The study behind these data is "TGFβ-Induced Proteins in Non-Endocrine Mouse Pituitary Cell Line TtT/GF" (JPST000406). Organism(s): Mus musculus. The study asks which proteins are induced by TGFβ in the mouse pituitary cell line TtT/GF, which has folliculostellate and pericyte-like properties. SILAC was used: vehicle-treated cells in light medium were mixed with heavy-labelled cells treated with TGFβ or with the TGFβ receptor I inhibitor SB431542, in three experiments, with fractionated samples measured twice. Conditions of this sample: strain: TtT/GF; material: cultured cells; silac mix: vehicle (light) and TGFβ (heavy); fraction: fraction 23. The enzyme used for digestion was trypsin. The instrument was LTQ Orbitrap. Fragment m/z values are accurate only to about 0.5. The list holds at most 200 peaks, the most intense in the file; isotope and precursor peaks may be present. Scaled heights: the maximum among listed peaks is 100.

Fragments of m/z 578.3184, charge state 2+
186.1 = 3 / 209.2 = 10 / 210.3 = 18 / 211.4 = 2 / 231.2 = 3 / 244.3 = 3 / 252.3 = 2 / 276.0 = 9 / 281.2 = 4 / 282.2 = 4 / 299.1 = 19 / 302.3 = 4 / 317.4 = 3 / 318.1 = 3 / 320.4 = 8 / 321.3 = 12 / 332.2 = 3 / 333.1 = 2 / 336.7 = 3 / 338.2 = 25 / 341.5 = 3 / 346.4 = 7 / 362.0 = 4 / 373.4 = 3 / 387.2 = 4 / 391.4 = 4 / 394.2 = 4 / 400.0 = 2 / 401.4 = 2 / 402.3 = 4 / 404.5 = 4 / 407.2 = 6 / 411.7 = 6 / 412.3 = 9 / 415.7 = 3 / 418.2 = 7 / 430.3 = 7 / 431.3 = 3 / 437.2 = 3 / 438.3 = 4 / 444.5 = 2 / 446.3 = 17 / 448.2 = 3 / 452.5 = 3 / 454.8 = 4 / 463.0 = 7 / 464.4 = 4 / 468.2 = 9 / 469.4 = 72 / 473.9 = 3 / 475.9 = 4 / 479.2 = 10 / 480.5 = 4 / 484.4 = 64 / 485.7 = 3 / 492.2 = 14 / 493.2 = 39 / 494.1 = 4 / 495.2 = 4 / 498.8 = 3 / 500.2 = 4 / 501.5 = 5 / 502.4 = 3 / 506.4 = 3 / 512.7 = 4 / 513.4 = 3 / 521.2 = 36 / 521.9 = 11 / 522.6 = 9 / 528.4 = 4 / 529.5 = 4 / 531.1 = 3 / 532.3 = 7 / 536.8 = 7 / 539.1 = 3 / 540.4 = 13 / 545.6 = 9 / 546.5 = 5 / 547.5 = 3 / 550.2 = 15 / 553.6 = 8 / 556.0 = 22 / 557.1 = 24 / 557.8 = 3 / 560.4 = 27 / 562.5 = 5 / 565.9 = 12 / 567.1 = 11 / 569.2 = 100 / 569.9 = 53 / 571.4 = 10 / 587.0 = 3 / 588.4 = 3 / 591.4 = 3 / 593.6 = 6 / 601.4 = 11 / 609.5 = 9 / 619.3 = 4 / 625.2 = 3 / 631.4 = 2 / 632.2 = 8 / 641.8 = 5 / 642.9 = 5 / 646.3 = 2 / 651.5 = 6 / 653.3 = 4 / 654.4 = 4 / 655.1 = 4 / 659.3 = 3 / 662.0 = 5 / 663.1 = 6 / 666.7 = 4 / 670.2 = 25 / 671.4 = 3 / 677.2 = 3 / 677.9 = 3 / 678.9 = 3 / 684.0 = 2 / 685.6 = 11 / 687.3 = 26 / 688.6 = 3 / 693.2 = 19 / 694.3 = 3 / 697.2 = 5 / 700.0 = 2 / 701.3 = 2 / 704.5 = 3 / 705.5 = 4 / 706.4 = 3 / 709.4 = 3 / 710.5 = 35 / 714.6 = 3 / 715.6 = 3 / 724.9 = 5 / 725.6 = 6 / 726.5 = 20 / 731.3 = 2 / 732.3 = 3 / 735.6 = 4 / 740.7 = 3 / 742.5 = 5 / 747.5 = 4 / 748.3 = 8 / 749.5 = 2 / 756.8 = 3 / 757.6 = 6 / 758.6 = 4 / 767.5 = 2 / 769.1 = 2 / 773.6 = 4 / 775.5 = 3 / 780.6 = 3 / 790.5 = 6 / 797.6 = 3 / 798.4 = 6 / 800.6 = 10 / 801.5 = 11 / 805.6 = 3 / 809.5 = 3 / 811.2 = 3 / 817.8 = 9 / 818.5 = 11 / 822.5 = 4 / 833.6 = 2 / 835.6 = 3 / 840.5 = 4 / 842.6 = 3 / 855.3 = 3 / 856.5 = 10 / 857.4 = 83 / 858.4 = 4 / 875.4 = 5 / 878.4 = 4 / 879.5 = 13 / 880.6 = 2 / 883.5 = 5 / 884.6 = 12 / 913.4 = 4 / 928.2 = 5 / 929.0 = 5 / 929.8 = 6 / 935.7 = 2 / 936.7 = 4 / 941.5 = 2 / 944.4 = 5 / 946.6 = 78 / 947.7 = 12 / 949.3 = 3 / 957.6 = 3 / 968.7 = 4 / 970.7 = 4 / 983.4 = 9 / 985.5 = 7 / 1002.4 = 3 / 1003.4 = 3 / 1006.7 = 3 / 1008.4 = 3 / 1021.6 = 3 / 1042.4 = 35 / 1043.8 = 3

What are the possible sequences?
IGQFQLMQGK[+6.0201] (99%)

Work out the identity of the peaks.
y2 210.3, y3 338.2, y4 469.4, y6 710.5, y7 857.4, y8^2 493.2, y9 1042.4, y9^2 521.9, b3 299.1, b4 446.3, b6 687.3, b7 818.5, b8 946.6, b7-NH3 801.5, parent-H2O^2 569.2, y7 isotope 858.4, b8 isotope 947.7

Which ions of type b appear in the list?
b3, b4, b6, b7 and b8.

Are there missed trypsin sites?
No missed sites.

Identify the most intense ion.
Identity of m/z 569.2: parent-H2O^2 - the whole peptide after loss of water.

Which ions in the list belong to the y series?
y2, y3, y4, y6, y7, y8 and y9.